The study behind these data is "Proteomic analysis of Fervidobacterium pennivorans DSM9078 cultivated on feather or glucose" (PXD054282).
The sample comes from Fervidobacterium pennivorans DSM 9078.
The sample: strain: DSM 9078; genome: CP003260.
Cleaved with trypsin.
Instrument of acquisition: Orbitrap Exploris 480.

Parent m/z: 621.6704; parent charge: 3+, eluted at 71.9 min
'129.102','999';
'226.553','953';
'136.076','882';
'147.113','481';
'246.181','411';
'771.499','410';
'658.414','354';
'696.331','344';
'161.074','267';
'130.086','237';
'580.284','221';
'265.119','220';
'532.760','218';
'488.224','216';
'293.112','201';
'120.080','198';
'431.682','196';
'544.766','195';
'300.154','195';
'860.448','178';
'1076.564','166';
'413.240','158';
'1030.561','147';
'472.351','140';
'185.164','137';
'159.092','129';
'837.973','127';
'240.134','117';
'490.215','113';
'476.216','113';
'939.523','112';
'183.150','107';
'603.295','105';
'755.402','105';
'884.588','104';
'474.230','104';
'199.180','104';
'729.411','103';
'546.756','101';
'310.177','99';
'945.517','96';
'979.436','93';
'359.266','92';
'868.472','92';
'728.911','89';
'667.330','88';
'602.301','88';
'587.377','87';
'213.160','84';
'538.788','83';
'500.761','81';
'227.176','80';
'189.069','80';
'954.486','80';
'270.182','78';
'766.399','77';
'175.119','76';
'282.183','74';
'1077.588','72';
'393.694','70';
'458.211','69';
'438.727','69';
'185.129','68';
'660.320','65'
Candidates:
  GMKEKEM[Oxidation]EIIADLIVK [99%]
Elemental formula: C81H143N19O26S2
Calculated monoisotopic mass: 1861.9893 Da
Precursor mass error: +0.0 ppm
Explained intensity: 41%
Source protein: Serine hydroxymethyltransferase (glyA, H9UAC1)
Protein's organism: Fervidobacterium pennivorans
Interpreted peaks: 129.102 [y1-H2O]; 147.113 [y1]; 246.181 [y2]; 771.499 [y7]; 658.414 [y6]; 696.331 [b12++]; 161.074 [a2]; 130.086 [y1-NH3]; 300.154 [int IAD]; 413.240 [int IIAD]; 472.351 [y4]; 837.973 [y14++]; 490.215 [b8++]; 603.295 [b10++]; 884.588 [y8]; 546.756 [b9++]; 359.266 [y3]; 587.377 [y5]; 189.069 [b2]